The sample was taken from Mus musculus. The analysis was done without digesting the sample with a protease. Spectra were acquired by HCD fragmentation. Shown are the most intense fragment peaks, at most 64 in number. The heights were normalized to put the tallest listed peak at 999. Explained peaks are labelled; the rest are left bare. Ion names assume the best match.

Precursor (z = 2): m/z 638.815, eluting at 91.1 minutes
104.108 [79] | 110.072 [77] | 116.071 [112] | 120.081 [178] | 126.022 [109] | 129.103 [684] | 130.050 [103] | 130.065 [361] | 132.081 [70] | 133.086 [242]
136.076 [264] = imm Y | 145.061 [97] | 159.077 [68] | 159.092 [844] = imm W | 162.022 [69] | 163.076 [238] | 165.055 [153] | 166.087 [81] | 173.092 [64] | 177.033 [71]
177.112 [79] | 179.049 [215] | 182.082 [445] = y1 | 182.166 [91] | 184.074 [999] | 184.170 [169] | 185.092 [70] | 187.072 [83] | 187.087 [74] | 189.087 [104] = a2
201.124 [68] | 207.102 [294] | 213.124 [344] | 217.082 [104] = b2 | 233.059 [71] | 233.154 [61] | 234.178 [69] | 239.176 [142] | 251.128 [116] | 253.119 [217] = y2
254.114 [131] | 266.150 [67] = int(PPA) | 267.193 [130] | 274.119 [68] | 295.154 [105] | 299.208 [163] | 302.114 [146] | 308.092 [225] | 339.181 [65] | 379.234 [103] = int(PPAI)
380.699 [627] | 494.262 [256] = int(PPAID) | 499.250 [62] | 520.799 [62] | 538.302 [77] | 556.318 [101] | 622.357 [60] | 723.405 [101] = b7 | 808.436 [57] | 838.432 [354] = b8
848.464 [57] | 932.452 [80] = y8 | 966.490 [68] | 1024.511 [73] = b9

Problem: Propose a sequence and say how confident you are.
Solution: SEKPPAIDWAY - 0.99